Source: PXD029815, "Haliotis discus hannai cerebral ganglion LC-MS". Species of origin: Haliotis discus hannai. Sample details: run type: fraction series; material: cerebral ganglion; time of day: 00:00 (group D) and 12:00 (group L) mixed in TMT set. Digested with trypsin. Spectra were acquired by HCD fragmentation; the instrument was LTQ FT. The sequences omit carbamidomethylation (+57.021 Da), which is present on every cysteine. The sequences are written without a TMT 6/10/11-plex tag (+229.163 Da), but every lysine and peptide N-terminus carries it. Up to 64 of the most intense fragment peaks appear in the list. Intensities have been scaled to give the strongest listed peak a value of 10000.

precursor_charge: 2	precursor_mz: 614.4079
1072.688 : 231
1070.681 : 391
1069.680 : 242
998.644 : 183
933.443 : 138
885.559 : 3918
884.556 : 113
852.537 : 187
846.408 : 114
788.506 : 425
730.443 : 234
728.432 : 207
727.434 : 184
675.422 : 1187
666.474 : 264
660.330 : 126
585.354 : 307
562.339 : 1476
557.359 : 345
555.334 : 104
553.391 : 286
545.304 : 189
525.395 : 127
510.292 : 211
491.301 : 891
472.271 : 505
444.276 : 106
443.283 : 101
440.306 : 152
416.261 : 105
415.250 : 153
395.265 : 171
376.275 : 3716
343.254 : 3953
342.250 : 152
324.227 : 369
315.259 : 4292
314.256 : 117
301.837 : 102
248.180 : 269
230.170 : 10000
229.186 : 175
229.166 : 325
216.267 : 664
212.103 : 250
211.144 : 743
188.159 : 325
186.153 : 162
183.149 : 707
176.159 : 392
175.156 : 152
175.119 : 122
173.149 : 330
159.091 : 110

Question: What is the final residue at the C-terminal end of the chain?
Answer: The residue is lysine (K).

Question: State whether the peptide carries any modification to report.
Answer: None to report.

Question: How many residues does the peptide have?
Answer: Number of residues: 7.

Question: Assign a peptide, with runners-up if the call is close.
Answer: IPLLADK
ID confidence: 0.99

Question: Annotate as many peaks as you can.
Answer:
230.170,cleaved tag
315.259,a1
343.254,b1
885.559,y6
376.275,y1
562.339,y3
675.422,y4
491.301,y2
211.144,internal-PL
183.149,internal-PL-CO
788.506,y5
324.227,internal-PLL
553.391,b3
666.474,b4
510.292,internal-PLLAD
852.537,b6
395.265,internal-PLLA
440.306,b2
525.395,a3
443.283,y6^2

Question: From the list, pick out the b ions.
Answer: b1, b2, b3, b4 and b6.